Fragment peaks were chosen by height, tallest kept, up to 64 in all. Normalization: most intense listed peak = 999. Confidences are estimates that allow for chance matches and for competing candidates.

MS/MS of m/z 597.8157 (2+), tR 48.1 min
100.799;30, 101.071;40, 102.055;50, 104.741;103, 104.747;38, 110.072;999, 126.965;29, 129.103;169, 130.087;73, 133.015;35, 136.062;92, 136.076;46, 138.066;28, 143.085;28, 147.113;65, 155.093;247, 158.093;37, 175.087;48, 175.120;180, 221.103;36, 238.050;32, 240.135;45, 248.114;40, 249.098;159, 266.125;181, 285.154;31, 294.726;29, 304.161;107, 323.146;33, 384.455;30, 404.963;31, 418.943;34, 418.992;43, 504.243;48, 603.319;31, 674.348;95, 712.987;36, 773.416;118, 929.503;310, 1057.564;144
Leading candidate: HQGVVAVAEER, 0.99
Formula: C50H83N17O17
Monoisotopic mass: 1193.6153 Da
Error: +1.3 ppm
Bonds covered: 8 of 10
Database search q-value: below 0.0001
Protein's organism: Bordetella bronchiseptica
Precursor neutral mass: 1193.617 Da
Order taken from the database: A6-V7, A8-E9
Ion assignments: 101.071 (imm(Q)); 102.055 (imm(E)); 110.072 (imm(H)); 158.093 (y1-NH3); 175.120 (y1); 248.114 (b2-H2O); 249.098 (b2-NH3); 266.125 (b2); 285.154 (internal-QGV); 304.161 (y2); 323.146 (b3); 504.243 (y4); 674.348 (y6); 773.416 (y7); 929.503 (y9); 1057.564 (y10)

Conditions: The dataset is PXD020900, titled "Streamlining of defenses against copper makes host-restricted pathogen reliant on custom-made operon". The sample was sourced from Bordetella bronchiseptica. Experimental condition: material: cells; medium: Stainer-Scholte medium. Digestion enzyme: trypsin. Instrument of acquisition: Q Exactive.